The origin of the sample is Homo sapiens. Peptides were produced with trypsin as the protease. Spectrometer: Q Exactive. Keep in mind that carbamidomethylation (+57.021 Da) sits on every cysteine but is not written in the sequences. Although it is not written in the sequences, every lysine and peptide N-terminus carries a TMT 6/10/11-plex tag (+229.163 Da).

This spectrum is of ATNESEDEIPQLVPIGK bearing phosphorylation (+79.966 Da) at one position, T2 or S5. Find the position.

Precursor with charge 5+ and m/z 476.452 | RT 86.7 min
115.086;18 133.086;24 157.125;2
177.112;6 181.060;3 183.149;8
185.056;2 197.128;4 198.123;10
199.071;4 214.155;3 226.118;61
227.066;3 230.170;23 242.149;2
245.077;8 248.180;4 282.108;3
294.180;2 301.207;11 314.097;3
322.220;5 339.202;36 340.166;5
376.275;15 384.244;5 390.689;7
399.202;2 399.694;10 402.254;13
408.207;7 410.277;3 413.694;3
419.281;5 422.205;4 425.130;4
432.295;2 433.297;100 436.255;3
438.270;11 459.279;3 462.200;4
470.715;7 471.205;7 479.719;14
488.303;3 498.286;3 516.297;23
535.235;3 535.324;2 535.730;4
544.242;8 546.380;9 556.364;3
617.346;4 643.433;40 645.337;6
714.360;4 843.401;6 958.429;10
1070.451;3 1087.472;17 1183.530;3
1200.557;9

The position is S5, as in ATNES[+79.9663]EDEIPQLVPIGK. When tested against b2 at 402.254, b3 at 516.297 and b4 at 645.337, the placement at S5 holds and the placement at T2 does not.

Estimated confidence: 99%
Fragment annotation: [(376.275, "y1"), (433.297, "y2"), (546.380, "y3"), (643.433, "y4"), (322.220, "y4^2"), (301.207, "b1"), (402.254, "b2"), (516.297, "b3"), (645.337, "b4"), (384.244, "b2-H2O"), (498.286, "b3-H2O"), (714.360, "b5-H3PO4"), (843.401, "b6-H3PO4"), (958.429, "b7-H3PO4"), (1087.472, "b8-H3PO4"), (1200.557, "b9-H3PO4"), (488.303, "a3"), (617.346, "a4"), (197.128, "internal-VP"), (198.123, "internal-PQ-CO"), (214.155, "internal-QL-CO"), (226.118, "internal-PQ"), (227.066, "internal-ED-H2O"), (242.149, "internal-QL"), (245.077, "internal-ED"), (339.202, "internal-IPQ"), (438.270, "internal-PQLV"), (535.324, "internal-PQLVP"), (230.170, "tag ion")]